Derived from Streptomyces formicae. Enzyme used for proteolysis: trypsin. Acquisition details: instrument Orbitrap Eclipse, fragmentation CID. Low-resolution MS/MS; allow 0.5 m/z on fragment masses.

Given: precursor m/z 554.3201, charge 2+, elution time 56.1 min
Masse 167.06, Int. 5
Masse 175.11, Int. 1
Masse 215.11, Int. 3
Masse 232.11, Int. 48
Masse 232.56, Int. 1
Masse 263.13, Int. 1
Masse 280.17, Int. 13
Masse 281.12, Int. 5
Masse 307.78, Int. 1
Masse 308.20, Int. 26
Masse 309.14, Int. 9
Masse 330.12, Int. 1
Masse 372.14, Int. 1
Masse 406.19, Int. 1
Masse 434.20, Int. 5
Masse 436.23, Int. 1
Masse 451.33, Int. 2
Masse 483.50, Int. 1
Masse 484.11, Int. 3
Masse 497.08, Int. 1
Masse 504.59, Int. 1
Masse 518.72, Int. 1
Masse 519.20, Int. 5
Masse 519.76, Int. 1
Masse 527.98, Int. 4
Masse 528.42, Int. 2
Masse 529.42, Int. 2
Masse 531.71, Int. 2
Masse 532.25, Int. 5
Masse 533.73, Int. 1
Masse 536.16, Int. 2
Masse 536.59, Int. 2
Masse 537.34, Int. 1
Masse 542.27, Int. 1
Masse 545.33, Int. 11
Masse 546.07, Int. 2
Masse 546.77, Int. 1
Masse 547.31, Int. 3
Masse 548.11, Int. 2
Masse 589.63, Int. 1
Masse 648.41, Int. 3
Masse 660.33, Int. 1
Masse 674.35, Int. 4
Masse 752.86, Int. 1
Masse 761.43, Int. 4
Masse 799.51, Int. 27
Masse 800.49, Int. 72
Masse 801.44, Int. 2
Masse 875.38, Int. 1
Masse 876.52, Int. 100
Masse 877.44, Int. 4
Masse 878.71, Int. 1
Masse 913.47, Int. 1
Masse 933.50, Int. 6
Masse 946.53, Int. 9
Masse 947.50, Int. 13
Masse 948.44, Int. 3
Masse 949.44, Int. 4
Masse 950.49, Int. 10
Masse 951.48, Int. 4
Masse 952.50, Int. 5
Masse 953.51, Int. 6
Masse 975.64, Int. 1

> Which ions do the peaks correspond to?
- 876.52: b5
- 232.11: y2
- 545.33: p-18^2+
- 933.50: b6
- 519.20: a2
- 434.20: b1
- 674.35: y6
- 761.43: b4
- 877.44: b5 isotope
- 215.11: y2-17
- 547.31: b2
- 648.41: b3

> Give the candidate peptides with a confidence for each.
(tmtpro)-EITLDGR (confidence 0.99)